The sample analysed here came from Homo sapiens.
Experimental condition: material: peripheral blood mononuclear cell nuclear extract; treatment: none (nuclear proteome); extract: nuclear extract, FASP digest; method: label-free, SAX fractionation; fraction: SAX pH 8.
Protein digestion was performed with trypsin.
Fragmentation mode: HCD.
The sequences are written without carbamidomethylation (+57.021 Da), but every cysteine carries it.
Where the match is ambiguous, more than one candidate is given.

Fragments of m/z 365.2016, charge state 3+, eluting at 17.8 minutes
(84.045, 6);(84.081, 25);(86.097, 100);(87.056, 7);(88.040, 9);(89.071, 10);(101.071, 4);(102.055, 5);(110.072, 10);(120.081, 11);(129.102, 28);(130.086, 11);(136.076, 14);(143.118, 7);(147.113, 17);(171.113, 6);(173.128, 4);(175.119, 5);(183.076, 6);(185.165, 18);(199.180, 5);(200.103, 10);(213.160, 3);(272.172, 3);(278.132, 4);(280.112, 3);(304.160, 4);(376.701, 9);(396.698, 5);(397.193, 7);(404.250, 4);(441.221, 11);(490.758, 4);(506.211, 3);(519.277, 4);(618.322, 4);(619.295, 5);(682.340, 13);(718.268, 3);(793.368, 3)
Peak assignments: 147.113 is y1 +K, 404.250 is y3 +KE, 519.277 is y4 +D, 682.340 is y5 +Y, 441.221 is y7++ +AQ, 490.758 is y8++ +V, 213.160 is b2 +IV, 129.102 is y1-H2O, 130.086 is y1-NH3, 793.368 is y6-NH3, 396.698 is y6-H2O++, 397.193 is y6-NH3++, 185.165 is a2, 143.118 is int. VA-CO, 171.113 is int. VA, 200.103 is int. AQ, 84.045 is immonium E-H2O, 84.081 is immonium K-NH3, 86.097 is immonium L/I, 88.040 is immonium D, 101.071 is immonium Q, 102.055 is immonium E, 136.076 is immonium Y
Rank 1: IVAQYDKEK, probability 99%
PTMs: none; Elemental formula: C49H80N12O16; Precursor mass error: +1.3 ppm; Cleavages seen: 6 of 8; Taxon: Homo sapiens; Neutral mass: 1092.583 Da